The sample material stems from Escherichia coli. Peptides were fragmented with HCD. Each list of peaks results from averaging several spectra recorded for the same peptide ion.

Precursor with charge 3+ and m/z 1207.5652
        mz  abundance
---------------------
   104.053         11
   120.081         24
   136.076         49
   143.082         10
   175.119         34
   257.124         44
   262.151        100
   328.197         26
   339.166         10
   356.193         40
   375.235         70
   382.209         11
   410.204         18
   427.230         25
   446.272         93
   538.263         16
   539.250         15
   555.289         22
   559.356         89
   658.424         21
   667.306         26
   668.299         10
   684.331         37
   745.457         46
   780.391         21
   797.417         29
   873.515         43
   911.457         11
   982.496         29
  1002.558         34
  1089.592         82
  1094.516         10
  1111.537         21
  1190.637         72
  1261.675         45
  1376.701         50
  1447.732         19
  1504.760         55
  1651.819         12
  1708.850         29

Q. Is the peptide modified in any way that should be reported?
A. Nope.

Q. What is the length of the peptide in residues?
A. 35 residues long.

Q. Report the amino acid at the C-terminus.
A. Arginine, written R.

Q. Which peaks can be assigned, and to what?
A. 104.05 imm(M); 120.08 imm(F); 136.08 imm(Y); 143.08 b2; 175.12 y1; 257.12 b3; 262.15 y2; 328.20 a4; 339.17 b4-NH3; 356.19 b4; 375.24 y3; 410.20 b5-NH3; 427.23 b5; 446.27 y4; 538.26 b6-NH3; 555.29 b6; 559.36 y5; 658.42 y6; 667.31 b7-NH3; 668.30 b7-NH3 isotope; 684.33 b7; 745.46 y7; 780.39 b8-NH3; 797.42 b8; 873.52 y8; 911.46 b9; 982.50 b10; 1002.56 y9; 1089.59 y10; 1094.52 b11-NH3; 1111.54 b11; 1190.64 y11; 1261.68 y12; 1376.70 y13; 1447.73 y14; 1504.76 y15; 1651.82 y16; 1708.85 y17

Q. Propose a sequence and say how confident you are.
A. {"AANVAQEINAEYGESMAYGFGADATSEQSVLALSR": "very high, 99%"}

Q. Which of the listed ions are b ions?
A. b2, b3, b4, b5, b6, b7, b8, b9, b10 and b11.